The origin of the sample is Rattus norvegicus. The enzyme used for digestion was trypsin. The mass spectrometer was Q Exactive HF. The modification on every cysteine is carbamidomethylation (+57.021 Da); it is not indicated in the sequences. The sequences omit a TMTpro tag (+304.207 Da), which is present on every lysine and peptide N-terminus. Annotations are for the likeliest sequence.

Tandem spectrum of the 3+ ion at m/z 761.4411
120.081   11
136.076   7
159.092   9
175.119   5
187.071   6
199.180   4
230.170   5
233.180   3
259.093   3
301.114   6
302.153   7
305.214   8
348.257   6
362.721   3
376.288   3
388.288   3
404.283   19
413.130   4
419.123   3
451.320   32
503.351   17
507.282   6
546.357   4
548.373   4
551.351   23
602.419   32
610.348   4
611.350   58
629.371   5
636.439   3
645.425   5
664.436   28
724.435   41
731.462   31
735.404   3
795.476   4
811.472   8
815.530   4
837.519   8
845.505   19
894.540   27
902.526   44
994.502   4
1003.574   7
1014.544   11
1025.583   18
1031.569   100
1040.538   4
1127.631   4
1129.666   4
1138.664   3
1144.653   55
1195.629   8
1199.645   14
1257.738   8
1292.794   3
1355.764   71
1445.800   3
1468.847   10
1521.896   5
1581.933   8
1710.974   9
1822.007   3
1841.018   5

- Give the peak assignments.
  1031.569 -> b7, 611.350 -> y2, 1144.653 -> b8, 902.526 -> b6, 724.435 -> y3, 602.419 -> b3, 451.320 -> y1, 731.462 -> b4, 894.540 -> y5, 404.283 -> b1, 845.505 -> b5, 1025.583 -> y6, 503.351 -> b2, 1014.544 -> b7-NH3, 1257.738 -> b9, 837.519 -> y4, 305.214 -> whole tag, 1003.574 -> a7, 302.153 -> int(IMG), 301.114 -> int(ENG), 187.071 -> int(GE), 1127.631 -> b8-NH3, 376.288 -> a1, 1138.664 -> y7, 1445.800 -> b11, 362.721 -> y3^2+

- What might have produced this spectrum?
  VVVENGELIMGILCK
Confidence: confident

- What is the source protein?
  DNA-directed RNA polymerase subunit (Polr2a, D4A5A6), residues 628 to 642.

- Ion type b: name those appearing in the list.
  b1, b2, b3, b4, b5, b6, b7, b8, b9 and b11.